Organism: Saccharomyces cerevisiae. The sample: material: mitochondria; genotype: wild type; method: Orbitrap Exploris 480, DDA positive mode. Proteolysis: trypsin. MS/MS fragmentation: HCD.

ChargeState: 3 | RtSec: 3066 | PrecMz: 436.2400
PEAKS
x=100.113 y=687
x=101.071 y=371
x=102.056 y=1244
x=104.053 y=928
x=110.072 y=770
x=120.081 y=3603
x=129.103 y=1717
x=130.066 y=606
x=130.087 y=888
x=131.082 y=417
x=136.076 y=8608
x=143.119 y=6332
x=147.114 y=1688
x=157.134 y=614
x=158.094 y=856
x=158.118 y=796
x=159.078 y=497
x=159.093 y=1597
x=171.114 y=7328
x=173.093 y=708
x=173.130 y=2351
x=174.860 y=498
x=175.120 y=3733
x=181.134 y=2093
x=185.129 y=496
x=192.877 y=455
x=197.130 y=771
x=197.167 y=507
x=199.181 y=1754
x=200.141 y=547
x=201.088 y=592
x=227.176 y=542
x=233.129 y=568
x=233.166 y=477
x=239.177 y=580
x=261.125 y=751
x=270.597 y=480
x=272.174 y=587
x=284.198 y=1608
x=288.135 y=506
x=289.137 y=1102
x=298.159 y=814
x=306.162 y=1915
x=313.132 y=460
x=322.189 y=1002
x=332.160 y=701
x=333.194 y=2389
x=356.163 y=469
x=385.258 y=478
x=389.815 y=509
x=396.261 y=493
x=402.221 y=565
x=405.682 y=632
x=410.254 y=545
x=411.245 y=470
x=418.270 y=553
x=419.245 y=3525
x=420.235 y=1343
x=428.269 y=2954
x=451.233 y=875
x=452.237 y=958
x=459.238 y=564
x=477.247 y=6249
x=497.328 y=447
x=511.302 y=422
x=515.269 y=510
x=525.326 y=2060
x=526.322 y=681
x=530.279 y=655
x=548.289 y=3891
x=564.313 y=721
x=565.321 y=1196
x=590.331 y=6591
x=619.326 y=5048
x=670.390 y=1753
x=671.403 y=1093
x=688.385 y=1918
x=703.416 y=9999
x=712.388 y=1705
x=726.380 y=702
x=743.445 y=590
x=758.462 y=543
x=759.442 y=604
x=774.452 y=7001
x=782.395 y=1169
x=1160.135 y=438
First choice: KWIPYAELMR, 0.99
PTMs: none | Elemental formula: C62H95N15O14S | Monoisotopic mass: 1305.6904 Da | Error: +6.0 ppm | Share of listed intensity explained: 32% | Cleavages seen: 8 of 9 | Source protein: 4-hydroxybenzoate polyprenyltransferase, mitochondrial (COQ2, P32378) | Measured neutral mass: 1305.698 Da | Stretches of unproven order: K1-W2
What each peak is:
102.056,imm(E)
104.053,imm(M)
136.076,imm(Y)
158.094,b2^2
159.093,imm(W)
175.120,y1
289.137,y2-NH3
298.159,b2-NH3
306.162,y2
332.160,internal-PYA
402.221,y3-NH3
410.254,b3-H2O
411.245,b3-NH3
419.245,y3
428.269,b3
497.328,a4
525.326,b4
530.279,y4-H2O
548.289,y4
619.326,y5
688.385,b5
782.395,y6